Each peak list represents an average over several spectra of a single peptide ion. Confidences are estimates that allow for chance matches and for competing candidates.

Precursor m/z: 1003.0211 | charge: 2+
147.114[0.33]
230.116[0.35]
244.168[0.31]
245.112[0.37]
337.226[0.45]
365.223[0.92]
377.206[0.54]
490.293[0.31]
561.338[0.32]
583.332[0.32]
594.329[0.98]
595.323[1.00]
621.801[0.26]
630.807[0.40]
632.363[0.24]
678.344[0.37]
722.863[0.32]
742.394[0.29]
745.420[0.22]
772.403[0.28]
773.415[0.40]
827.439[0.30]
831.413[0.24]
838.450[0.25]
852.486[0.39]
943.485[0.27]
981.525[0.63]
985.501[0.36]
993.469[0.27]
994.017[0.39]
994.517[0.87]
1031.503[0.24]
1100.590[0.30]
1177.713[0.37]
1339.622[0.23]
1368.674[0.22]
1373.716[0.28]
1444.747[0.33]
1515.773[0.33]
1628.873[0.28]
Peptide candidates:
1. VFANR(carb)AEAEQTLAALTEK 90%
Modified residues: carbamylation on R5
Formula: C86H141N25O30
Theoretical neutral mass: 2004.0276 Da
Protein: UPF0381 protein YfcZ (yfcZ, P0AD33)
Species: Escherichia coli
Residues whose order the peaks leave open: V1-E7, A8-E9, Q10-T11, T16-E17
Peaks accounted for: {"y1": 147.11, "internal QT": 230.12, "y3": 377.21, "y4": 490.29, "y5": 561.34, "b11-18^2": 621.80, "b11^2": 630.81, "y6": 632.36, "b12-18^2": 678.34, "b13^2": 722.86, "y7": 745.42, "b7": 831.41, "prec-18^2": 994.02, "prec-17^2": 994.52, "b9": 1031.50, "b12": 1373.72, "b13": 1444.75, "b14": 1515.77, "b15": 1628.87}

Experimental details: In terms of species, the sample is from Escherichia coli. Note that fragmentation was by HCD.